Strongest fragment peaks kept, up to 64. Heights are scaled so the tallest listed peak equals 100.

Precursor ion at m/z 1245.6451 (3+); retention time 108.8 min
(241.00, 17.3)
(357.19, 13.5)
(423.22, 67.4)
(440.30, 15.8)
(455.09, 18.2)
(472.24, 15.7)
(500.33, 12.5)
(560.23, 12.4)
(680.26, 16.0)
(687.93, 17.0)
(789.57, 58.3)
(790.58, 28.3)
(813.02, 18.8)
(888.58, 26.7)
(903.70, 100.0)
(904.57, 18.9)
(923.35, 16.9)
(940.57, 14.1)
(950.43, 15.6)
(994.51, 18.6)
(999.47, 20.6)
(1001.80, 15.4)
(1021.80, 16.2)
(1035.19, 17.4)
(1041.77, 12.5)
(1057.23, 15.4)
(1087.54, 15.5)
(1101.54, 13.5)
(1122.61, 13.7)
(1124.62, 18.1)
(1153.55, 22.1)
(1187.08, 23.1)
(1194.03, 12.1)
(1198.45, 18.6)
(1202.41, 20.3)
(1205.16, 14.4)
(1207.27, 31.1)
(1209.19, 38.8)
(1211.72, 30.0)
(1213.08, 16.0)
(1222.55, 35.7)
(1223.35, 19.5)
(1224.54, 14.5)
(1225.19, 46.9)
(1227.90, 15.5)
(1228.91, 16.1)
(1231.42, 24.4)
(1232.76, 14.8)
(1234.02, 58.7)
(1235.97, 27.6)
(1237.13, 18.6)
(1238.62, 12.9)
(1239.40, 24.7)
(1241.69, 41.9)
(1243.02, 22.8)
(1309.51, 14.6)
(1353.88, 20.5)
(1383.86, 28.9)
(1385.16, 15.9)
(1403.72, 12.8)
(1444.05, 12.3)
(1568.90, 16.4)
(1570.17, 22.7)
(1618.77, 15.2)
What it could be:
#1 AGEELVSGGFGLSEPRDDLPPLDPTALIVPLAAFDR [90%]
PTMs: none
Formula: C168H264N42O54
Theoretical neutral mass: 3733.9203 Da
Explained intensity: 25%
Residues the ladder does not order: A1-L5, V6-P15, R16-L19, P20-D23, T25-L27, P30-R36
Peak assignments:
  789.57 y7
  888.58 y8
  1001.80 y9
  1383.86 y13
  903.70 y17^2
  1153.55 y21^2
  1618.77 y31^2
  500.33 b5
  1225.19 b24^2
  1568.90 y30^2 or b16-H2O
  790.58 y7 isotope

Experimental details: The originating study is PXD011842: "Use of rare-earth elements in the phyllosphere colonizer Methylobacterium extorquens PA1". This sample is of Methylorubrum extorquens PA1 origin. Experimental condition: strain: PA1; material: bacterial cells. Cleaved with trypsin. The peptide ions were fragmented by HCD; the mass spectrometer was Orbitrap Fusion. Fragment m/z values are accurate only to about 0.5.